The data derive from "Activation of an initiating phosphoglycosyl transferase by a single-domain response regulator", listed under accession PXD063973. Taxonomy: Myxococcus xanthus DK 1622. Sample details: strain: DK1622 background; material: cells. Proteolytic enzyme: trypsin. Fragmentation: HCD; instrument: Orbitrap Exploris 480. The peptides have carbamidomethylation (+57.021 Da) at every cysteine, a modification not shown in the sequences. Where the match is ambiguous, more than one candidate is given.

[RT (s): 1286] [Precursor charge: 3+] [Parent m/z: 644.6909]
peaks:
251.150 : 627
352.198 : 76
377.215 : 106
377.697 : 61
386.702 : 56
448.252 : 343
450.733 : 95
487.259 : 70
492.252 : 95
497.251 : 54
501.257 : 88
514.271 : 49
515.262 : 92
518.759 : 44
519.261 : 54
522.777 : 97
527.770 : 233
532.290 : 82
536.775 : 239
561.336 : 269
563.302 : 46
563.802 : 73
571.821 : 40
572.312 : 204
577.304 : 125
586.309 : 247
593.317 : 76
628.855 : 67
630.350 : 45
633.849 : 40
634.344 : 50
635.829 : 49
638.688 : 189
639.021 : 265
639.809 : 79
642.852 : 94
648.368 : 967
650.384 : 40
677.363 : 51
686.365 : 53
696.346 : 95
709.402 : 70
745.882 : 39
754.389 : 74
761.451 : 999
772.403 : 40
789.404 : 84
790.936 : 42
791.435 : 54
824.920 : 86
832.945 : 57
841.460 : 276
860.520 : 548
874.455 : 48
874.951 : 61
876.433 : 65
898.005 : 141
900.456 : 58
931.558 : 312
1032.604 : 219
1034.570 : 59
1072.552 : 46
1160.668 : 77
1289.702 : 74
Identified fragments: 377.215 -> y3; 448.252 -> y4; 561.336 -> y5; 648.368 -> y6; 761.451 -> y7; 860.520 -> y8; 931.558 -> y9; 1032.604 -> y10; 1160.668 -> y11; 1289.702 -> y12; 709.402 -> y13^2; 790.936 -> y14^2; 841.460 -> y15^2; 898.005 -> y16^2; 251.150 -> b2; 352.198 -> b3; 515.262 -> b4; 772.403 -> b6; 386.702 -> b6^2; 900.456 -> b7; 450.733 -> b7^2; 501.257 -> b8^2; 1072.552 -> b9; 536.775 -> b9^2; 586.309 -> b10^2; 642.852 -> b11^2; 686.365 -> b12^2; 832.945 -> y15-NH3^2; 497.251 -> b4-H2O; 754.389 -> b6-H2O; 377.697 -> b6-H2O^2; 492.252 -> b8-H2O^2; 527.770 -> b9-H2O^2; 577.304 -> b10-H2O^2; 633.849 -> b11-H2O^2; 634.344 -> b11-NH3^2; 677.363 -> b12-H2O^2; 638.688 -> p-H2O^3; 639.021 -> p-NH3^3; 791.435 -> y14^2 13C
Sequences that fit:
1) HLTYKEQTAVLSIATTR 0.99
Mods: none
Error: +1.7 ppm
Intensity explained: 82%
Backbone bonds with an ion: 14 of 16
Taxon: Myxococcus xanthus